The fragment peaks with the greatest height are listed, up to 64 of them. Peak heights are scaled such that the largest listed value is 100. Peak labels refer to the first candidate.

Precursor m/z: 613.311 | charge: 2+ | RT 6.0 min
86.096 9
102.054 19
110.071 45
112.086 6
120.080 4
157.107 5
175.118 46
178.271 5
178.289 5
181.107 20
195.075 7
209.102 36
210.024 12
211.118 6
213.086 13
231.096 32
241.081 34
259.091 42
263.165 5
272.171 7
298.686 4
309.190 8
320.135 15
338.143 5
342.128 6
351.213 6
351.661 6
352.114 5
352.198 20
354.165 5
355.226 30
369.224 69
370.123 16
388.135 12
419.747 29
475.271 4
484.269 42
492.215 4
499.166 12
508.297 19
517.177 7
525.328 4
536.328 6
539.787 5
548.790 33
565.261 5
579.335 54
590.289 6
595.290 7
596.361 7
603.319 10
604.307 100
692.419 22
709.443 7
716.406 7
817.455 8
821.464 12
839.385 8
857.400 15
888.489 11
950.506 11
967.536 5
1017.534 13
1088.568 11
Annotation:
| m/z | ion |
|---|---|
| 175.118 | y1 +R |
| 272.171 | y2 +P |
| 369.224 | y3 +P |
| 525.328 | y4 +R |
| 596.361 | y5 +A |
| 298.686 | y5^2 |
| 709.443 | y6 +L |
| 355.226 | y6^2 |
| 419.747 | y7^2 +E |
| 967.536 | y8 +E |
| 484.269 | y8^2 |
| 548.790 | y9^2 +E |
| 259.091 | b2 +EE |
| 388.135 | b3 +E |
| 517.177 | b4 +E |
| 857.400 | b7 +LAR |
| 157.107 | y1-H2O |
| 351.213 | y3-H2O |
| 352.198 | y3-NH3 |
| 508.297 | y4-NH3 |
| 579.335 | y5-NH3 |
| 692.419 | y6-NH3 |
| 821.464 | y7-NH3 |
| 950.506 | y8-NH3 |
| 539.787 | y9-H2O^2 |
| 241.081 | b2-H2O |
| 370.123 | b3-H2O |
| 499.166 | b4-H2O |
| 839.385 | b7-H2O |
| 102.054 | a1 |
| 231.096 | a2 |
| 604.307 | parent-H2O^2 |
| 86.096 | immonium L/I |
| 112.086 | immonium R-NH3 |
Best match: EEEELARPPR (very strong)
Calculated monoisotopic mass: 1224.6099 Da | Explained intensity: 71% | Bond coverage: 9 of 9 | Protein match: Latent-transforming growth factor beta-binding protein 2 (LTBP2, Q14767) | Location: 745-754 | Neutral mass: 1224.607 Da

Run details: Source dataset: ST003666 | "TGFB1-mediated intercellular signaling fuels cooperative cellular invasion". Origin (species): Homo sapiens. Recorded for this sample: material: conditioned medium; strain: follower subpopulation. Proteins were digested with trypsin. Run on Thermo Orbitrap Fusion Lumos Tribrid, fragmented with HCD.